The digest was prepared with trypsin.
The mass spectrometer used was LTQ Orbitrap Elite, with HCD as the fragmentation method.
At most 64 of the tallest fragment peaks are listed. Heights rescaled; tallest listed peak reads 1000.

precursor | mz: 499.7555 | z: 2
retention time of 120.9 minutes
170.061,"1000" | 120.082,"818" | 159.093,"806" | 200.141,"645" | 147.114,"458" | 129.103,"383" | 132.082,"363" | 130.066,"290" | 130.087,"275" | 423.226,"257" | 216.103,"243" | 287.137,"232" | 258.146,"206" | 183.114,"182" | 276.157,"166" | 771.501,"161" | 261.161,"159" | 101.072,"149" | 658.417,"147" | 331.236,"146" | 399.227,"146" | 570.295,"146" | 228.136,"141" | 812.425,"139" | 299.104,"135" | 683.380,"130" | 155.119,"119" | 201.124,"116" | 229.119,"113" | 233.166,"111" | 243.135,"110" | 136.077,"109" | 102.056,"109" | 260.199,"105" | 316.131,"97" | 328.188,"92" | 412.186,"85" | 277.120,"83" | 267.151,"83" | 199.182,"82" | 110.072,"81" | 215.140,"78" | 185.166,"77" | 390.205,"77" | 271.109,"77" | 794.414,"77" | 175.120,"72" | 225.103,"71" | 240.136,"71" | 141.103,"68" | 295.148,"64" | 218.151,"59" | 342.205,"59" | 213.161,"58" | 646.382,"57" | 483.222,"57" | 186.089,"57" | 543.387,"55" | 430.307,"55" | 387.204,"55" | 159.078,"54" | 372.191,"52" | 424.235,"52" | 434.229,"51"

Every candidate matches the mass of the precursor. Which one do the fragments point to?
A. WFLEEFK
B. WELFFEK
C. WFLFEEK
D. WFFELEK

Selected: B, WELFFEK. Matched b and y fragment ions: 3 for A, 7 for B, 3 for C and 3 for D.

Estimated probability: 99%
Fragment ions: 120.082 -> imm(F) | 159.093 -> imm(W) | 147.114 -> y1+ | 129.103 -> y1-H2O+ | 130.087 -> y1-NH3+ | 423.226 -> y3+ | 258.146 -> y2-H2O+ | 276.157 -> y2+ | 570.295 -> y4+ | 812.425 -> y6+ | 683.380 -> y5+ | 102.056 -> imm(E) | 316.131 -> b2+ | 390.205 -> int ELF | 794.414 -> y6-H2O+ | 372.191 -> int ELF-H2O
Likely also present: NLIDLVALK [z=2] - 228.136 -> b2+ | 260.199 -> y2+ | 331.236 -> y3+ | 430.307 -> y4+ | 543.387 -> y5+ | 658.417 -> y6+ | 771.501 -> y7+